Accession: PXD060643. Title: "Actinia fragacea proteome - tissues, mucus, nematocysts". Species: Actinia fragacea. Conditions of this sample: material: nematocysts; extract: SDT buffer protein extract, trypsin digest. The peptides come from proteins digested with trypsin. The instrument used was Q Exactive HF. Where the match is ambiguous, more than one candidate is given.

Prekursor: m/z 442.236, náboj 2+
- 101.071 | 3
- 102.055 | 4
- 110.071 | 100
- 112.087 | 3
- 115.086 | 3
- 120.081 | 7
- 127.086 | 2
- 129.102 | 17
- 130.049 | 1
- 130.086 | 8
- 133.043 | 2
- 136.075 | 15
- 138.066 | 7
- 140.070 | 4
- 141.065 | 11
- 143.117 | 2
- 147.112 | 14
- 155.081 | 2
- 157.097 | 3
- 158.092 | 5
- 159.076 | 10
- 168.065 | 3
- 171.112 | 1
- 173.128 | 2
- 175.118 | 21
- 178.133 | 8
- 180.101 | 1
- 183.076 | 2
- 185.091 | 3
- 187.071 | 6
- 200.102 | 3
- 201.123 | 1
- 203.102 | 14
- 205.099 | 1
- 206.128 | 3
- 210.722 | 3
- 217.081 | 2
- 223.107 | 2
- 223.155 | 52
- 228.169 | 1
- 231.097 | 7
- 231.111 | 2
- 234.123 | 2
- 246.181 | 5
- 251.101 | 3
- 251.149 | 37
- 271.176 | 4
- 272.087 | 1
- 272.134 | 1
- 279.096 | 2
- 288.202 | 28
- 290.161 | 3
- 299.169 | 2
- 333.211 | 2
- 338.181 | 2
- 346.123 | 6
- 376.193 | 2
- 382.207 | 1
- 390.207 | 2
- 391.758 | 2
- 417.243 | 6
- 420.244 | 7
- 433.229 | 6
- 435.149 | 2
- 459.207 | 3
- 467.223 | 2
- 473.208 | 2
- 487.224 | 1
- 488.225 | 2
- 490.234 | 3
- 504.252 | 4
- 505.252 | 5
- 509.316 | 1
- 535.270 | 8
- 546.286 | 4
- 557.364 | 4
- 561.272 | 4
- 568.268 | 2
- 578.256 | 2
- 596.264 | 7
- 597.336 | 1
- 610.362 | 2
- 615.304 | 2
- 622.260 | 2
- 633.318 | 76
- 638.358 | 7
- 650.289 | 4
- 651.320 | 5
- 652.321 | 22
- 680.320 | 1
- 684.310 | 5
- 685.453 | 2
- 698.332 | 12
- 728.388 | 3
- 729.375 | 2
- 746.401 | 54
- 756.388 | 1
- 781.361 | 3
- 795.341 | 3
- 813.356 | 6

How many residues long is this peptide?
A total of 7 residues.

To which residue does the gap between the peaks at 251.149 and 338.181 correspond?
Gap: 87.032 | Match: serine (S) | Residue mass: 87.032

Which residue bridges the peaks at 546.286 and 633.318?
The residue mass of serine (S) is 87.032, which matches the gap of 87.032.

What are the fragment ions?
[(175.118, "y1"), (288.202, "y2"), (417.243, "y3"), (546.286, "y4"), (633.318, "y5"), (746.401, "y6"), (251.149, "b2"), (338.181, "b3"), (467.223, "b4"), (596.264, "b5"), (158.092, "y1-17"), (271.176, "y2-17"), (615.304, "y5-18"), (728.388, "y6-18"), (729.375, "y6-17"), (578.256, "b5-18"), (223.155, "a2"), (568.268, "a5"), (433.229, "parent-18^2"), (173.128, "int. LS-28"), (201.123, "int. LS"), (217.081, "int. SE"), (346.123, "int. SEE"), (459.207, "int. LSEE"), (102.055, "Imm-E"), (110.071, "Imm-H"), (112.087, "Imm-R-17")]

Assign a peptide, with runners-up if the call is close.
HLSEEIR, probability 0.99

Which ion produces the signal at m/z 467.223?
Ion: b4. m/z: 467.223. Corresponds to the first 4 residues (HLSE), charge 1+.

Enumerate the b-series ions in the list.
b2, b3, b4 and b5.